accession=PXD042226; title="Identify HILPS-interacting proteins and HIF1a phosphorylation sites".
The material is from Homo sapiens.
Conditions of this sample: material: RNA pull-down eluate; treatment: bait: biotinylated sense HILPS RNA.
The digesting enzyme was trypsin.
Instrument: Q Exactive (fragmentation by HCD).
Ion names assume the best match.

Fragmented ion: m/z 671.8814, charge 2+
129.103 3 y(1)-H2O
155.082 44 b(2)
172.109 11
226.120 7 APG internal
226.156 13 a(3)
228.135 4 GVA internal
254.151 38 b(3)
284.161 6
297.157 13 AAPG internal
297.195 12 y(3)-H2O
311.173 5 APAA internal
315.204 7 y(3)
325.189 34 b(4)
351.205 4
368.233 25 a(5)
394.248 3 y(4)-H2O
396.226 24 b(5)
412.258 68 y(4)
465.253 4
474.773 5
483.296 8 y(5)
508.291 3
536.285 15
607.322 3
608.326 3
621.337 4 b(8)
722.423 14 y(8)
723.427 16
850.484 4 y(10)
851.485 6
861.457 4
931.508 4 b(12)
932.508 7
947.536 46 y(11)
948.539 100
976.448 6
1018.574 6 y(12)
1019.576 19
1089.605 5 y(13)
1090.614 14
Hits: {"PGVAAPGAPAAAPPAK": "99%"}
Modifications: none | Formula: C61H99N17O17 | Precursor error: +5.8 ppm | Intensity explained: 63% | Bonds covered: 9 of 15 | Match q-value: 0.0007 | Protein match: Serine/threonine-protein kinase PLK1 (PLK1, P53350) | Location: 23-38 | Taxon: Homo sapiens | Precursor neutral mass: 1341.748 Da | Peptide ends: one end was not made by the enzyme